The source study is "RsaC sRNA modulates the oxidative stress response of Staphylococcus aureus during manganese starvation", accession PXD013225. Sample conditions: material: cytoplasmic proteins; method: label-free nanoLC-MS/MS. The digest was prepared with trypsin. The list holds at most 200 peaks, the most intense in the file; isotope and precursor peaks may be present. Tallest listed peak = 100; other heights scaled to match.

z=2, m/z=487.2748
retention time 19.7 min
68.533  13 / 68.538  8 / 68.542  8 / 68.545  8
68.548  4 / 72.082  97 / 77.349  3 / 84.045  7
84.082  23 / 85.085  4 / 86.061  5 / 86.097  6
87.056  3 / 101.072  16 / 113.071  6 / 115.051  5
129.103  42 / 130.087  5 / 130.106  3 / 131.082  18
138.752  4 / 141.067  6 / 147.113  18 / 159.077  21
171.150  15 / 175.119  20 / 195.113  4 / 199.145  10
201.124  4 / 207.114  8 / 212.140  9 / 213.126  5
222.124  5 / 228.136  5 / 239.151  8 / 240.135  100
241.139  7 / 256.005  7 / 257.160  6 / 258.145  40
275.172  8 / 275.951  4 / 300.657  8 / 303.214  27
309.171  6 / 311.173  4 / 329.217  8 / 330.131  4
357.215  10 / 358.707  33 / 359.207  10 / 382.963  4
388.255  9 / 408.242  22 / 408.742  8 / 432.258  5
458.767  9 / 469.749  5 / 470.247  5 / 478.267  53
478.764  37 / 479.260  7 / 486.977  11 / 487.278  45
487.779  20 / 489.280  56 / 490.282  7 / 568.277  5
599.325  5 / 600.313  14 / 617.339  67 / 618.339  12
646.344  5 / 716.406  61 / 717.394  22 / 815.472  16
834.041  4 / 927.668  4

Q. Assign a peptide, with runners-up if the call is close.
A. GTVVQGEKR
ID confidence: confident

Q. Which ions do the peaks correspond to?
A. b3-H2O at 240.135, immonium V at 72.082, y5 at 617.339, y6 at 716.406, y4 at 489.280, parent-H2O(2+) at 478.267, parent(2+) at 487.278, b3 at 258.145, parent-H2O(2+)+i at 478.764, y6(2+) at 358.707, y2 at 303.214, immonium K-NH3 at 84.082, y7(2+) at 408.242, b2 at 159.077, y1 at 175.119, parent(2+)+i at 487.779, a2 at 131.082, immonium Q at 101.072, y7 at 815.472, internal VV-CO at 171.150, y5-NH3 at 600.313, y5+i at 618.339, b4 at 357.215, internal VV at 199.145, y6(2+)+i at 359.207, y8(2+) at 458.767, a4 at 329.217, y5-NH3(2+) at 300.657, y7(2+)+i at 408.742, b3-H2O+i at 241.139, y4+i at 490.282, immonium E-H2O at 84.045, b2-H2O at 141.067, y5(2+) at 309.171, internal VQ at 228.136, y5-H2O at 599.325, y3 at 432.258, internal TV at 201.124, immonium K-NH3+i at 85.085

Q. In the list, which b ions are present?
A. b2, b3 and b4.

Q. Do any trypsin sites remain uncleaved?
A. Cleavage was missed after K8, for a total of 1.